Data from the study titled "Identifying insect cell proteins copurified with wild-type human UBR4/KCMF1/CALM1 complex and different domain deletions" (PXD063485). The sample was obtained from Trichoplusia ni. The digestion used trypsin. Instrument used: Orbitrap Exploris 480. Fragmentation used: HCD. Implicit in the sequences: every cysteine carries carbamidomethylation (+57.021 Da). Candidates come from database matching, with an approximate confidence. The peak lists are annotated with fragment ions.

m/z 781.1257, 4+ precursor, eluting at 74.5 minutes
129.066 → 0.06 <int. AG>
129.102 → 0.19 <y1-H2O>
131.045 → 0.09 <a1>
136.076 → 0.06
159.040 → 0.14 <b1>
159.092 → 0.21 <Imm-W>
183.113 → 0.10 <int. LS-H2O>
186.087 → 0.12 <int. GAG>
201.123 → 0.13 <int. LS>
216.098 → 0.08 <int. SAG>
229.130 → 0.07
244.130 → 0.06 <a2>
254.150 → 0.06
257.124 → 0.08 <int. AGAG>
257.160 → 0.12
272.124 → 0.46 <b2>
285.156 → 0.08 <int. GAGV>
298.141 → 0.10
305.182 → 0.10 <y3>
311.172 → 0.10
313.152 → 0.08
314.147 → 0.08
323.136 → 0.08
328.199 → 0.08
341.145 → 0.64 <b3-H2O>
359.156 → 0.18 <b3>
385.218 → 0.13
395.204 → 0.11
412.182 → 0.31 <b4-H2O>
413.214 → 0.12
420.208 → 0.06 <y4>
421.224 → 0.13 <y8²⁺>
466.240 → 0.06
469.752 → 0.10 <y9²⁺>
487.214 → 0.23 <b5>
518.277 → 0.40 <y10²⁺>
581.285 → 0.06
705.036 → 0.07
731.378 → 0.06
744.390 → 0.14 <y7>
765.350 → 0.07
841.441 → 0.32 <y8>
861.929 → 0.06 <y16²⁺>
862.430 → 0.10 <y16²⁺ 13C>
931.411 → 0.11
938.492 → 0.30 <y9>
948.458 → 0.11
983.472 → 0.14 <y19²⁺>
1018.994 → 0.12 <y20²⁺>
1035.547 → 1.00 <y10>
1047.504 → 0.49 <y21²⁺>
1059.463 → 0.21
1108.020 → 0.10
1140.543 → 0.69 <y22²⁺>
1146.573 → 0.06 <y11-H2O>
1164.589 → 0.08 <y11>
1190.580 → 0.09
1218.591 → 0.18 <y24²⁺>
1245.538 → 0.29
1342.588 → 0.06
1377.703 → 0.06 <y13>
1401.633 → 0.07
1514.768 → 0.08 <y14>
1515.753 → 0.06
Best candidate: [Carbamyl]-DLSAGAGAGVWGAAGDAHHNVEPPPPQVDASK (confidence 90%)
Modified residues: carbamylation on the N-terminus; Chemical formula: C134H201N41O46; Share of listed intensity explained: 75%; Bonds covered: 19 of 31; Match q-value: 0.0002; Organism: Trichoplusia ni; Neutral mass: 3120.474 Da; Residues the ladder does not order: A4-G5, A6-A8, G9-V10, A14-D16, A17-H18, N20-V21, P26-V28, A30-K32